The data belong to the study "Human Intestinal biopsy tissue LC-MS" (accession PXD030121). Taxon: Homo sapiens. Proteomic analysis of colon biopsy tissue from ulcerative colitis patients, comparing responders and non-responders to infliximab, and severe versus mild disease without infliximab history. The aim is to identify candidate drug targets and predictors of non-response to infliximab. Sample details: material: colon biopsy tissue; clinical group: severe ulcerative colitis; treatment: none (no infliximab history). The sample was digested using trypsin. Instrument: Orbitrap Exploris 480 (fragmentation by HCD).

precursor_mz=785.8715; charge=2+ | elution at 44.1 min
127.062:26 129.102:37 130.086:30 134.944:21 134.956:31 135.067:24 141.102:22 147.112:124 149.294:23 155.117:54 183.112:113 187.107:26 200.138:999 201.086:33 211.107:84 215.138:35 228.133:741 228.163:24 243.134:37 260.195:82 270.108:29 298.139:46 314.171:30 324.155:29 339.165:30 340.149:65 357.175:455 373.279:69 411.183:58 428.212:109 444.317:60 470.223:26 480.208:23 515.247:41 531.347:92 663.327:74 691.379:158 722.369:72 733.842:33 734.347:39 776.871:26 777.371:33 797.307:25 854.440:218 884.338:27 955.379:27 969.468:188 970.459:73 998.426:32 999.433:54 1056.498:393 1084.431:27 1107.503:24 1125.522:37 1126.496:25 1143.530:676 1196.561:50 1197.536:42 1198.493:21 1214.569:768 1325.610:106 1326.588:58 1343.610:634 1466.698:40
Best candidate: NLEASSDYC[Carbamidomethyl]SALLK 99%
Formula: C66H107N17O25S; Precursor error: -3.8 ppm; Matched intensity: 86%; Bond coverage: 12 of 13; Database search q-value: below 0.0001
Peaks accounted for:
129.102 → y1-18
130.086 → y1-17
147.112 → y1
200.138 → a2
201.086 → EA internal
211.107 → b2-17
215.138 → LE-28 internal
228.133 → b2
243.134 → LE internal
260.195 → y2
314.171 → LEA internal
339.165 → b3-18
340.149 → b3-17
357.175 → b3
373.279 → y3
411.183 → b4-17
428.212 → b4
444.317 → y4
515.247 → b5
531.347 → y5
691.379 → y6
776.871 → parent-18^2
777.371 → parent-18^2 M+1
854.440 → y7
969.468 → y8
1056.498 → y9
1125.522 → y10-18
1126.496 → y10-17
1143.530 → y10
1196.561 → y11-18
1197.536 → y11-17
1214.569 → y11
1325.610 → y12-18
1326.588 → y12-17
1343.610 → y12